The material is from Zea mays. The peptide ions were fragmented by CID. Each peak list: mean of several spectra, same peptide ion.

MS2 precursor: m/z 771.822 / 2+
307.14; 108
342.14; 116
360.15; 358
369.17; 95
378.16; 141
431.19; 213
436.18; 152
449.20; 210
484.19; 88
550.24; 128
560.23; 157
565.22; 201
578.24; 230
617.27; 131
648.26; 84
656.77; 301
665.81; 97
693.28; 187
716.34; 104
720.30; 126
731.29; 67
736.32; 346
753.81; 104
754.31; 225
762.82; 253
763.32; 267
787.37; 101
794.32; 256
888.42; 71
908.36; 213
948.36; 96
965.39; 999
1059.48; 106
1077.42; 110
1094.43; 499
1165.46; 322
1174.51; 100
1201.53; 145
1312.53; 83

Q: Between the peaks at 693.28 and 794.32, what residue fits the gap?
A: The step is 101.04; threonine (T) has residue mass 101.05 and matches it.

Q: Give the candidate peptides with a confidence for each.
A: ETFAEGNTQEEC(+57.02)K
Confidence: high

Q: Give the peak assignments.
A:
| m/z | ion |
|---|---|
| 307.14 | y2 |
| 360.15 | b3-H2O |
| 378.16 | b3 |
| 431.19 | b4-H2O |
| 436.18 | y3 |
| 449.20 | b4 |
| 550.24 | a5 |
| 560.23 | b5-H2O |
| 565.22 | y4 |
| 578.24 | b5 |
| 648.26 | y11-NH3++ |
| 656.77 | y11++ |
| 693.28 | y5 |
| 731.29 | b7-H2O |
| 794.32 | y6 |
| 908.36 | y7 |
| 948.36 | y8-NH3 |
| 965.39 | y8 |
| 1094.43 | y9 |
| 1165.46 | y10 |
| 1312.53 | y11 |

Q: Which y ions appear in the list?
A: y2, y3, y4, y5, y6, y7, y8, y9, y10 and y11.

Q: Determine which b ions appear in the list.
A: b3, b4 and b5.

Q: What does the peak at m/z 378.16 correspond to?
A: The peak at m/z 378.16 comes from b3, that is, the first 3 residues (ETF), charge 1+.